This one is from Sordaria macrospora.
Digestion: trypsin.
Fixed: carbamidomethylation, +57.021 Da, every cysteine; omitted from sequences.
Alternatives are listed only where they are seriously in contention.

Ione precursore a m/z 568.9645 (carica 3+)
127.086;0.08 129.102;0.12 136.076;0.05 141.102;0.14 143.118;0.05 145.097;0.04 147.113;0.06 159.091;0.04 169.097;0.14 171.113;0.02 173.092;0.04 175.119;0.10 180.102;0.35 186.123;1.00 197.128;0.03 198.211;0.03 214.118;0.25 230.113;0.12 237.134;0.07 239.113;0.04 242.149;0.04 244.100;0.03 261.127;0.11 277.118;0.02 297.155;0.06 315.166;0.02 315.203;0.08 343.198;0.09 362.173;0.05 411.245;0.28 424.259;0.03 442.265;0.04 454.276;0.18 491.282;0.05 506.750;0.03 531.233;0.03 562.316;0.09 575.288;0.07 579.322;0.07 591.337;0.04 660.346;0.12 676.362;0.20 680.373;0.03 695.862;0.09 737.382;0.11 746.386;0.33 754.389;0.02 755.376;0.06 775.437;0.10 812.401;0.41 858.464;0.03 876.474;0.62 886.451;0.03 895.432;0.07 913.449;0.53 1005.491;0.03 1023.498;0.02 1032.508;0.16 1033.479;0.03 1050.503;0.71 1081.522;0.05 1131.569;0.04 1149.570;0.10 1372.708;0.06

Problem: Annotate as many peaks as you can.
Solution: GL-CO internal at 143.118, TA-CO internal at 145.097, GL internal at 171.113, TA internal at 173.092, y1 at 175.119, a2 at 186.123, b2 at 214.118, TAG internal at 230.113, VH internal at 237.134, HT internal at 239.113, AGL internal at 242.149, b3-H2O at 297.155, b3 at 315.166, TAGL internal at 343.198, y3 at 411.245, y11^2+ at 575.288, y13^2+ at 660.346, y14^2+ at 695.862, y15^2+ at 746.386, y7 at 755.376, y8 at 812.401, y9-H2O at 895.432, y9 at 913.449, y10-NH3 at 1033.479, y10 at 1050.503, y11-H2O at 1131.569, y11 at 1149.570, y14-H2O at 1372.708

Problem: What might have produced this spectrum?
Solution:
  NVTAGLVHTGGATDHVR, secure

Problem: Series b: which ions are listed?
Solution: b2 and b3.

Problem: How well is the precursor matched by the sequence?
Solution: The calculated value is m/z 568.9641, and the resulting error is +0.8 ppm.

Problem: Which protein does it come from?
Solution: Uncharacterized protein (SMACR_09166, A0A8S8ZWZ9), residues 511 to 527.

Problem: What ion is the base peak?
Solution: The signal at m/z 186.123 is annotated a2: the first 2 residues (NV), charge 1+, minus CO.